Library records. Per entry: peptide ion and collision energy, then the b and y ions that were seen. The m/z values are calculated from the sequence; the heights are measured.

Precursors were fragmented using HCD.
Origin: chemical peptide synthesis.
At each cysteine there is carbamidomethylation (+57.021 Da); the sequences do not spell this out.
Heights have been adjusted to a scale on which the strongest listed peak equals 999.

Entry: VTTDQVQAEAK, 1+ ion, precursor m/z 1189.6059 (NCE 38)
147.113[476] y(1)
201.123[983] b(2)
218.150[888] y(2)
302.171[63] b(3)
347.193[333] y(3)
417.198[698] b(4)
418.230[682] y(4)
545.257[999] b(5)
546.288[365] y(5)
644.325[380] b(6)
645.357[285] y(6)
772.384[79] b(7)

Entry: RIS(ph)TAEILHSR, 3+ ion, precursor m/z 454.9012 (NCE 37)
175.119[350] y(1)
200.109[340] y(3)^2+
256.651[110] y(4)^2+
262.151[440] y(2)
270.192[150] b(2)
313.193[30] y(5)^2+
399.210[999] y(3)
437.191[10] b(3)
512.294[919] y(4)
538.238[60] b(4)
609.276[120] b(5)
625.378[290] y(5)
738.318[240] b(6)
754.421[170] y(6)
825.458[20] y(7)
851.402[40] b(7)

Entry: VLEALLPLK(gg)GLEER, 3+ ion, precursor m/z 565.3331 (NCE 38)
175.119[110] y(1)
213.160[300] b(2)
304.162[220] y(2)
342.202[70] b(3)
413.239[100] b(4)
423.227[60] y(6)^2+
433.204[90] y(3)
479.769[50] y(7)^2+
526.324[60] b(5)
528.296[719] y(8)^2+
546.288[60] y(4)
584.838[100] y(9)^2+
603.310[549] y(5)
639.408[10] b(6)
845.448[260] y(6)
958.532[120] y(7)
1055.584[999] y(8)
1168.668[90] y(9)
1281.753[20] y(10)

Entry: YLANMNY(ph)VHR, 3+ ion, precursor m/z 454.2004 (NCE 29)
156.593[20] y(2)^2+
175.119[350] y(1)
277.155[240] b(2)
312.178[360] y(2)
327.642[30] y(4)^2+
384.663[120] y(5)^2+
411.246[300] y(3)
450.183[450] y(6)^2+
507.205[350] y(7)^2+
542.723[549] y(8)^2+
599.265[120] y(9)^2+
654.276[519] y(4)
768.319[999] y(5)
899.359[579] y(6)
1013.402[120] y(7)
1084.439[50] y(8)

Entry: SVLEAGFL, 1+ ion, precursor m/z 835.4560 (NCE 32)
187.108[999] b(2)
279.170[430] y(2)
300.192[959] b(3)
336.192[150] y(3)
407.229[170] y(4)
429.234[619] b(4)
500.271[210] b(5)
536.271[120] y(5)
557.293[300] b(6)
649.356[100] y(6)

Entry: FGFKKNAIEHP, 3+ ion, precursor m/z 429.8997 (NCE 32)
116.071[999] y(1)
205.097[210] b(2)
253.130[177] y(2)
352.166[32] b(3)
361.703[32] b(6)^2+
382.172[129] y(3)
404.719[64] y(7)^2+
453.763[32] b(8)^2+
468.767[145] y(8)^2+
495.256[113] y(4)
518.285[32] b(9)^2+
542.301[97] y(9)^2+
566.293[113] y(5)
570.812[403] y(10)^2+
586.814[129] b(10)^2+
608.355[32] b(5)
680.336[129] y(6)
793.436[48] b(7)
808.431[129] y(7)
906.520[32] b(8)
936.526[32] y(8)
1035.562[48] b(9)

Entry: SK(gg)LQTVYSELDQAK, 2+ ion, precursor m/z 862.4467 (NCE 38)
147.113[310] y(1)
218.150[430] y(2)
330.177[949] b(2)
346.208[589] y(3)
443.261[999] b(3)
461.235[909] y(4)
571.320[70] b(4)
574.320[649] y(5)
632.333[40] b(10)^2+
703.362[350] y(6)
771.436[50] b(6)
790.394[759] y(7)
953.457[889] y(8)
1052.526[350] y(9)
1153.573[420] y(10)
1281.632[150] y(11)
1394.716[210] y(12)

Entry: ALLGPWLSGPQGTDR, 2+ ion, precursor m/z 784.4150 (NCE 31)
175.119[80] y(1)
185.128[180] b(2)
298.213[30] b(3)
355.234[40] b(4)
448.215[60] y(4)
558.775[10] y(10)^2+
607.302[270] y(11)^2+
635.812[110] y(12)^2+
638.366[60] b(6)
673.326[160] y(6)
692.354[60] y(13)^2+
730.348[420] y(7)
751.450[30] b(7)
817.380[999] y(8)
930.464[450] y(9)
1116.543[140] y(10)
1213.596[320] y(11)
1270.617[330] y(12)
1383.702[70] y(13)

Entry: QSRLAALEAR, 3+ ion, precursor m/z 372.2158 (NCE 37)
175.119[619] y(1)
244.645[10] y(4)^2+
246.156[999] y(2)
372.199[110] b(3)
375.199[639] y(3)
485.283[50] b(4)
488.283[290] y(4)
493.791[60] y(9)^2+
556.320[80] b(5)
559.320[190] y(5)
627.357[70] b(6)
630.357[90] y(6)
743.441[40] y(7)

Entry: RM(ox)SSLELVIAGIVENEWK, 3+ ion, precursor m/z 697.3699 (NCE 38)
147.113[150] y(1)
333.192[270] y(2)
360.671[80] b(6)^2+
417.213[130] b(7)^2+
462.235[40] y(3)
466.747[160] b(8)^2+
478.208[30] b(4)
523.289[30] b(9)^2+
576.278[170] y(4)
591.292[100] b(5)
705.320[210] y(5)
720.334[889] b(6)
804.389[340] y(6)
833.419[999] b(7)
917.473[90] y(7)
932.487[759] b(8)
974.494[310] y(8)
1045.531[250] y(9)
1158.615[110] y(10)
1173.630[90] b(11)

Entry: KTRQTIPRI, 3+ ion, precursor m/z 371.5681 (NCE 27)
132.102[20] y(1)
193.132[30] y(3)^2+
308.182[20] b(5)^2+
364.724[20] b(6)^2+
385.256[529] y(3)
442.277[60] y(7)^2+
492.801[999] y(8)^2+
599.388[20] y(5)
615.357[10] b(5)
727.446[20] y(6)
728.441[10] b(6)